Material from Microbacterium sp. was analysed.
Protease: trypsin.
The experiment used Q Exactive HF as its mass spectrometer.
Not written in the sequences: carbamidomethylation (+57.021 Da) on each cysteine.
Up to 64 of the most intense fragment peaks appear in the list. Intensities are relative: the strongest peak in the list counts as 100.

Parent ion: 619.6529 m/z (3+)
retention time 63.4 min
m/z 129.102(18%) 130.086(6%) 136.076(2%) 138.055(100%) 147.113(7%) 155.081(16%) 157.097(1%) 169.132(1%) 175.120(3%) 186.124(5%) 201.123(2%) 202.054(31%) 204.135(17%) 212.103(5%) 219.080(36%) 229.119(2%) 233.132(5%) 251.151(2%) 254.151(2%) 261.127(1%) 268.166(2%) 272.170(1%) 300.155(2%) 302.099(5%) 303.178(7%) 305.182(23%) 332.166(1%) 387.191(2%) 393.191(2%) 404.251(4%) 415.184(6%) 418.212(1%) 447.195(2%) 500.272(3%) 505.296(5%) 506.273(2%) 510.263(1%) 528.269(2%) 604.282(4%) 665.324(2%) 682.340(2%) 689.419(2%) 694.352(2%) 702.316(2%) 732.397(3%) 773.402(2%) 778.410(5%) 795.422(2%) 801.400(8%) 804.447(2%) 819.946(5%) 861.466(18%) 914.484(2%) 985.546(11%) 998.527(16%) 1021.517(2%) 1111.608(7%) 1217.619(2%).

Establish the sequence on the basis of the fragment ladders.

The neutral mass is 1855.937 Da for the 3+ precursor at m/z 619.6529.

The y ladder begins at 19.018 (water plus a proton) and is read from the C-terminus:
y1 147.113: +128.095 = K
y2 204.135: +57.022 = G
y3 305.182: +101.047 = T
y4 404.251: +99.069 = V
y5 505.296: +101.045 = T
y7 689.419: +184.123 = a gap, perhaps A + L/I
y8 804.447: +115.028 = D
y9 861.466: +57.019 = G
y10 998.527: +137.061 = H
y11 1111.608: +113.081 = L/I
Last y ion to whole peptide (MH+): 745.34 = an unresolved gap

b ladder as read from the N-terminus, with a proton (1.007) as the base:
b2 219.080: +218.073 = a gap, perhaps A + M(+15.99), or M + S
b3 332.166: +113.086 = L/I
b4 447.195: +115.029 = D

Joining the ladders at b 447.195 and y 1111.608: 299.15 = a gap, perhaps L/I + W

The steps fix {218.073}LD{299.15}LHGD{184.123}TVTGK, where a mass stands for residues that they leave open. L stands for leucine or isoleucine, which have the same mass.

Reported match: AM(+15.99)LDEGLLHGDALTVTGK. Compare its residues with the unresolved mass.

AM(+15.99) accounts for the 218.073 gap (calc. 218.073).
EGL accounts for the 299.15 gap (calc. 299.148).
AL accounts for the 184.123 gap (calc. 184.121).
Peptide mass: 1855.935 Da (calculated).

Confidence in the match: 99%
Assigned peaks:
m/z 129.102: y1-H2O
m/z 130.086: y1-NH3
m/z 147.113: y1
m/z 155.081: b2-CH4SO
m/z 186.124: y2-H2O
m/z 204.135: y2
m/z 219.080: b2
m/z 268.166: b3-CH4SO
m/z 300.155: int EGL
m/z 302.099: int DEG
m/z 305.182: y3
m/z 332.166: b3
m/z 404.251: y4
m/z 415.184: int LDEG
m/z 447.195: b4
m/z 505.296: y5
m/z 682.340: b7-CH4SO
m/z 689.419: y7
m/z 795.422: b8-CH4SO
m/z 804.447: y8
m/z 819.946: y16 2+
m/z 861.466: y9
m/z 998.527: y10
m/z 1111.608: y11